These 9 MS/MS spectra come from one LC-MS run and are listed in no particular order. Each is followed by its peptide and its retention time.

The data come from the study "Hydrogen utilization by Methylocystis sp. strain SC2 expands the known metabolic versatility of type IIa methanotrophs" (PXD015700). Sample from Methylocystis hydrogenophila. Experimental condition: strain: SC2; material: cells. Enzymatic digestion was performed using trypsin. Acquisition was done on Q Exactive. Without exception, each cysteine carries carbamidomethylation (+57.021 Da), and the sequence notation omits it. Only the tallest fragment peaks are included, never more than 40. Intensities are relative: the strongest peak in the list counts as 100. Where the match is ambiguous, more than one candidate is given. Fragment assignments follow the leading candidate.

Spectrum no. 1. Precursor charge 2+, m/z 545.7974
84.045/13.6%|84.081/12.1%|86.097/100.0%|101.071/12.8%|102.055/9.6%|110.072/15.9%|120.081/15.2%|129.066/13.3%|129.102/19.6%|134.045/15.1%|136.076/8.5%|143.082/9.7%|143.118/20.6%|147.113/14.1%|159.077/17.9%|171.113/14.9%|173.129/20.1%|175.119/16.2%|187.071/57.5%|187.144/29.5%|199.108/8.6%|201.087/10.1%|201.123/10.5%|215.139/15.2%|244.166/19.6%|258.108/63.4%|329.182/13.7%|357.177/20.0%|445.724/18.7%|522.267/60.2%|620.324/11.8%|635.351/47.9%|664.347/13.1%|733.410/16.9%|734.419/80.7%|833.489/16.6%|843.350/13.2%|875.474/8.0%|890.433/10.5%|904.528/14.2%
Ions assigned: 175.119 is y1 +R; 522.267 is y4 +PSY; 635.351 is y5 +L; 734.419 is y6 +V; 833.489 is y7 +V; 904.528 is y8 +A; 187.071 is b2 +GE; 258.108 is b3 +A; 357.177 is b4 +V; 159.077 is a2; 329.182 is a4; 143.118 is int AV-CO; 171.113 is int AV; 201.087 is int EA; 84.045 is immonium E-H2O; 86.097 is immonium L/I; 102.055 is immonium E; 136.076 is immonium Y
Assignment: GEAVVLPSYR
Certainty: firm, 99%
Could also be: none found
Eluted at 54.5 min

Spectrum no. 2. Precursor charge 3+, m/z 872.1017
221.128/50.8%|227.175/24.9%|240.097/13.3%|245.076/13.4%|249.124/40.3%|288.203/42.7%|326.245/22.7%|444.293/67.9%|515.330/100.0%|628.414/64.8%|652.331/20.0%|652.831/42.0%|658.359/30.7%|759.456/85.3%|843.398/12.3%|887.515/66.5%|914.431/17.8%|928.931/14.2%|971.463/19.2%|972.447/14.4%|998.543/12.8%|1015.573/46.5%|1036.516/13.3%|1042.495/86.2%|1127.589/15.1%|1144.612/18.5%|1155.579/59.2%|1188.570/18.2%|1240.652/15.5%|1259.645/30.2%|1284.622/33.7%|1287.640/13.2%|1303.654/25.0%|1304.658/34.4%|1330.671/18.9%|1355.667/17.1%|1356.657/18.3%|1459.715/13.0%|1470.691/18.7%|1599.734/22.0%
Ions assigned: 288.203 is y2 +LR; 444.293 is y4 +GV; 515.330 is y5 +A; 628.414 is y6 +I; 759.456 is y7 +M; 887.515 is y8 +Q; 1015.573 is y9 +Q; 1144.612 is y10 +E; 1259.645 is y11 +D; 1330.671 is y12 +A; 1459.715 is y13 +E; 249.124 is b2 +TF; 843.398 is b8; 914.431 is b9 +A; 971.463 is b10 +G; 1042.495 is b11 +A; 1155.579 is b12 +I; 1284.622 is b13 +E; 1355.667 is b14 +A; 1470.691 is b15 +D; 1599.734 is b16 +E; 998.543 is y9-NH3; 1127.589 is y10-NH3; 221.128 is a2; 245.076 is int DE
Assignment: TFVAEAHSAGAIEADEQQMIAGVLR
Certainty: firm, 99%
Could also be: none found
Eluted at 94.5 min

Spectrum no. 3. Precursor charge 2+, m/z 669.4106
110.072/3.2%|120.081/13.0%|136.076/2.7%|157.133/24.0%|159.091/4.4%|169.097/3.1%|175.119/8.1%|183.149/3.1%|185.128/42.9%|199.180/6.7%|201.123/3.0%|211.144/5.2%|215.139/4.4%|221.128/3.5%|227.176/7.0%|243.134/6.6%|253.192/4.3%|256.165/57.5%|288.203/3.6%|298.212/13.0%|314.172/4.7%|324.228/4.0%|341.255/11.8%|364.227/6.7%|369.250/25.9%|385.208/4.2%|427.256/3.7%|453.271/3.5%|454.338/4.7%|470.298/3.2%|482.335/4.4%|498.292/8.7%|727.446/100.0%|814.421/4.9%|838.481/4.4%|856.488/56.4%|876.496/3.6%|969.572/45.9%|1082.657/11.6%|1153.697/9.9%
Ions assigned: 175.119 is y1 +R; 288.203 is y2 +L; 727.446 is y7; 364.227 is y7^2; 856.488 is y8 +E; 969.572 is y9 +L; 1082.657 is y10 +L; 1153.697 is y11 +A; 185.128 is b2 +AL; 256.165 is b3 +A; 369.250 is b4 +L; 482.335 is b5 +L; 838.481 is y8-H2O; 157.133 is a2; 341.255 is a4; 454.338 is a5; 199.180 is int LL-CO; 215.139 is int LE-CO; 227.176 is int LL; 243.134 is int LE; 298.212 is int LAL; 427.256 is int ALLE; 453.271 is int LLEP
Assignment: ALALLEPTAAVLR
Certainty: firm, 99%
Could also be: none found
Eluted at 92.3 min

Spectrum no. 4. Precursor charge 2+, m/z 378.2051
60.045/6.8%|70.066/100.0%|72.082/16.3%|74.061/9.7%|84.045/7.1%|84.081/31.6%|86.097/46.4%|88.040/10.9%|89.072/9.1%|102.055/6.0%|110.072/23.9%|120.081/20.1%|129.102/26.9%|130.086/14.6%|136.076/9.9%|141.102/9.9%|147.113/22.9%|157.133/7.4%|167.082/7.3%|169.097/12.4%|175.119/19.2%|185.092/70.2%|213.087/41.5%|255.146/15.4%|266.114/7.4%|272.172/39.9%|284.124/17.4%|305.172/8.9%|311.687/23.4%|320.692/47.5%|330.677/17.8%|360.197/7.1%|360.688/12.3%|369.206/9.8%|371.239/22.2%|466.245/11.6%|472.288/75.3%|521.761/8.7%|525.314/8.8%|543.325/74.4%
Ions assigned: 175.119 is y1 +R; 272.172 is y2 +P; 371.239 is y3 +V; 472.288 is y4 +T; 543.325 is y5 +A; 320.692 is y6^2 +P; 213.087 is b2 +DP; 284.124 is b3 +A; 255.146 is y2-NH3; 525.314 is y5-H2O; 311.687 is y6-H2O^2; 266.114 is b3-H2O; 88.040 is a1; 185.092 is a2; 141.102 is int PA-CO; 169.097 is int PA; 70.066 is immonium P; 72.082 is immonium V; 74.061 is immonium T
Assignment: DPATVPR
Certainty: firm, 99%
Could also be: none found
Eluted at 18.8 min

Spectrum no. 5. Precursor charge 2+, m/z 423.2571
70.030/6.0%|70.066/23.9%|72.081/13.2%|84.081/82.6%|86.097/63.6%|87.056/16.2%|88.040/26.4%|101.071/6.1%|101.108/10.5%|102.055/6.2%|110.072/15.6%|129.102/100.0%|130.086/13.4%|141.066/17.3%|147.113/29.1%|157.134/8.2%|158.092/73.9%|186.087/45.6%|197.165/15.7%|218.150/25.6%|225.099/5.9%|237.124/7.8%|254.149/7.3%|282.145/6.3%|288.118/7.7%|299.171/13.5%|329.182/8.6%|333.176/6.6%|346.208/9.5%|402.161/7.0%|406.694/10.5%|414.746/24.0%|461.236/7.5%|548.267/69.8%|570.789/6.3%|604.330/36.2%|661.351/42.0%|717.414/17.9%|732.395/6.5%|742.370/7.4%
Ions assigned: 147.113 is y1 +K; 218.150 is y2 +A; 604.330 is y6; 717.414 is y7 +I; 129.102 is y1-H2O; 130.086 is y1-NH3; 101.108 is a1; 414.746 is precursor-NH3^2; 288.118 is int SEA; 72.081 is immonium V; 84.081 is immonium K-NH3; 86.097 is immonium L/I; 102.055 is immonium E
Assignment: KISEAVAK
Certainty: firm, 98%
Could also be: none found
Probable co-eluting peptide: NAISDQAK, charge 2, m/z 423.72; its peaks: 186.087 is b2; 299.171 is b3; 346.208 is y3; 461.236 is y4; 548.267 is y5; 661.351 is y6
Eluted at 12.0 min

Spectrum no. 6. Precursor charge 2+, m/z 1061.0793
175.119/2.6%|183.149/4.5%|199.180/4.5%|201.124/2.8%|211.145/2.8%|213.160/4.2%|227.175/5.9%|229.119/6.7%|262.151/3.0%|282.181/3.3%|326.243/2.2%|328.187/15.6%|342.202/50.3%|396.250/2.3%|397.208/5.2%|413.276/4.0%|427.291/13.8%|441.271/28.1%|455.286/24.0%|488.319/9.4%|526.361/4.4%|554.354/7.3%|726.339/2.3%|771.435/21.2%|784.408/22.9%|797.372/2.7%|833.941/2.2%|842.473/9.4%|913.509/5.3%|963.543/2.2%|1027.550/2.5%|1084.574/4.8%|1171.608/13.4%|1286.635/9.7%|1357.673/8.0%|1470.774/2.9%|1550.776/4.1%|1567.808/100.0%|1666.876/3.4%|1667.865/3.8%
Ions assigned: 175.119 is y1 +R; 262.151 is y2 +S; 488.319 is y4 +LL; 771.435 is y7 +PAD; 842.473 is y8 +A; 913.509 is y9 +A; 1027.550 is y10 +N; 1084.574 is y11 +G; 1171.608 is y12 +S; 1286.635 is y13 +D; 1357.673 is y14 +A; 1567.808 is y16 +PL; 784.408 is y16^2; 1666.876 is y17 +V; 833.941 is y17^2; 227.175 is b2 +II; 342.202 is b3 +D; 455.286 is b4 +L; 554.354 is b5 +V; 1550.776 is y16-NH3; 199.180 is a2; 427.291 is a4; 526.361 is a5; 183.149 is int PL-CO; 201.124 is int LS; 211.145 is int PL; 213.160 is int LV; 229.119 is int ID; 282.181 is int PLA; 328.187 is int DLV; 397.208 is int PLAD; 441.271 is int IDLV; 1667.865 is y17 isotope
Assignment: IIDLVPLADSGNAAPADLLSR
Certainty: firm, 99%
Could also be: none found
Eluted at 106.4 min

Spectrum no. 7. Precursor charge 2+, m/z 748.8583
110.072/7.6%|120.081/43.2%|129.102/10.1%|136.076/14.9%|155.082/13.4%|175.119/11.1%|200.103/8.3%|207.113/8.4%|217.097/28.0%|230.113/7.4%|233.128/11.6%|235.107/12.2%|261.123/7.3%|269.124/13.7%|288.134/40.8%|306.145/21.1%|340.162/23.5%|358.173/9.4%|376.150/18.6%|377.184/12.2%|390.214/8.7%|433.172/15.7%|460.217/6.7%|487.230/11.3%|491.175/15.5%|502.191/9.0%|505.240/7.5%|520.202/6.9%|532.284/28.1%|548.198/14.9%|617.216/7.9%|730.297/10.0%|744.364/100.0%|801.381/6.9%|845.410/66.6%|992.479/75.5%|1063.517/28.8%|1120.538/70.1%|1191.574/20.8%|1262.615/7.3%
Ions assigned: 175.119 is y1 +R; 532.284 is y6; 744.364 is y8 +PD; 845.410 is y9 +T; 992.479 is y10 +F; 1063.517 is y11 +A; 1120.538 is y12 +G; 1191.574 is y13 +A; 1262.615 is y14 +A; 235.107 is b2 +FS; 306.145 is b3 +A; 377.184 is b4 +A; 505.240 is b6 +GA; 217.097 is b2-H2O; 288.134 is b3-H2O; 487.230 is b6-H2O; 207.113 is a2; 200.103 is int AAG; 230.113 is int SAA; 120.081 is immonium F
Assignment: FSAAGAFTPDAASAGR
Certainty: firm, 99%
Could also be: none found
Eluted at 55.9 min

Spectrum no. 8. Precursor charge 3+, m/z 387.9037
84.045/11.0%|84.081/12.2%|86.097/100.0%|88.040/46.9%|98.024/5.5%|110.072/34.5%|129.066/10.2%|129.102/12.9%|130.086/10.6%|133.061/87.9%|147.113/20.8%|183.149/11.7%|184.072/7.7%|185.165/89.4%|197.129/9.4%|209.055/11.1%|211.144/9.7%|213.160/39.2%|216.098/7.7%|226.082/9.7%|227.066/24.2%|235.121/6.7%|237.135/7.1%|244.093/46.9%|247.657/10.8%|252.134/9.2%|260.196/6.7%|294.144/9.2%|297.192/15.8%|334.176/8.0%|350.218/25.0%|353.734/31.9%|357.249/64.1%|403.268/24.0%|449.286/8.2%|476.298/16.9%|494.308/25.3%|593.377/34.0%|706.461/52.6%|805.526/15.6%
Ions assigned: 147.113 is y1 +K; 260.196 is y2 +I; 357.249 is y3 +P; 494.308 is y4 +H; 247.657 is y4^2; 593.377 is y5 +V; 297.192 is y5^2; 706.461 is y6 +L; 353.734 is y6^2; 805.526 is y7 +V; 403.268 is y7^2; 244.093 is b2 +DQ; 129.102 is y1-H2O; 130.086 is y1-NH3; 476.298 is y4-H2O; 226.082 is b2-H2O; 227.066 is b2-NH3; 88.040 is a1; 216.098 is a2; 183.149 is int PI-CO; 185.165 is int IV-CO; 211.144 is int PI; 213.160 is int IV; 235.121 is int HP; 237.135 is int VH; 350.218 is int LVH; 449.286 is int VLVH; 84.045 is immonium Q-NH3; 84.081 is immonium K-NH3; 86.097 is immonium L/I; 110.072 is immonium H
Assignment: DQIVLVHPIK
Certainty: firm, 99%
Could also be: none found
Eluted at 54.3 min

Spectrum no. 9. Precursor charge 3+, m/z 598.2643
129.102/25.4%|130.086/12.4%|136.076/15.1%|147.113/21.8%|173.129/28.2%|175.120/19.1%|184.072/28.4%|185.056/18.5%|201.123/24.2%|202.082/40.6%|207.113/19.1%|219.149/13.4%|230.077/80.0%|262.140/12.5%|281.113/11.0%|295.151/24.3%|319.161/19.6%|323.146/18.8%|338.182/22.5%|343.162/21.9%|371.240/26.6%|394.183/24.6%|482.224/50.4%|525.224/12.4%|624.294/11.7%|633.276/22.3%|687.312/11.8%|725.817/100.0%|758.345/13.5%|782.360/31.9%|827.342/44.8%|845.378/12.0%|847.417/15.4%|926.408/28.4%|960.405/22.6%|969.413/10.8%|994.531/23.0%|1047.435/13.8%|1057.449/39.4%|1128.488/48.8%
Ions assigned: 147.113 is y1 +K; 262.140 is y2 +D; 319.161 is y3 +G; 482.224 is y4 +Y; 827.342 is y7 +TED; 926.408 is y8 +V; 1057.449 is y9 +M; 1128.488 is y10 +A; 633.276 is y11^2 +H; 725.817 is y14^2 +GAG; 782.360 is y15^2 +I; 230.077 is b2 +ND; 343.162 is b3 +I; 129.102 is y1-H2O; 130.086 is y1-NH3; 202.082 is a2; 173.129 is int VT-CO; 201.123 is int VT; 323.146 is int GAGH; 136.076 is immonium Y
Assignment: NDIGAGHAMVTEDYGDK
Certainty: firm, 99%
Could also be: none found
Eluted at 38.8 min